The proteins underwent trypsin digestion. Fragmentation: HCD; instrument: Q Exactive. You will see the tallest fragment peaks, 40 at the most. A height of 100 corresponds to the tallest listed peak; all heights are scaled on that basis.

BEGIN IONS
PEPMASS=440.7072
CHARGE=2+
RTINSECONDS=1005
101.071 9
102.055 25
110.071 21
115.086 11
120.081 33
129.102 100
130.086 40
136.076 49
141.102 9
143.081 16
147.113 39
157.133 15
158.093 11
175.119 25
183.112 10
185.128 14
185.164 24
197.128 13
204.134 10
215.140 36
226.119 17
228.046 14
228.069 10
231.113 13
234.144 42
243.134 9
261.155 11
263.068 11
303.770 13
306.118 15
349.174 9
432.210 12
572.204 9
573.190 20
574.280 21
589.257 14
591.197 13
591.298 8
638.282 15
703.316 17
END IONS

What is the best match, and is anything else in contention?
  IEAAM(ox)DSK, probability 0.98

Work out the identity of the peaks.
y_1 +K at 147.113, y_2 +S at 234.144, y_3 +D at 349.174, y_6 +AAM(ox) at 638.282, b_2 +IE at 243.134, y_1-H2O at 129.102, y_1-NH3 at 130.086, y_4-CH4SO at 432.210, y_6-CH4SO at 574.280, a_2 at 215.140, Imm-E at 102.055

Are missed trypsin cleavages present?
Count: 0.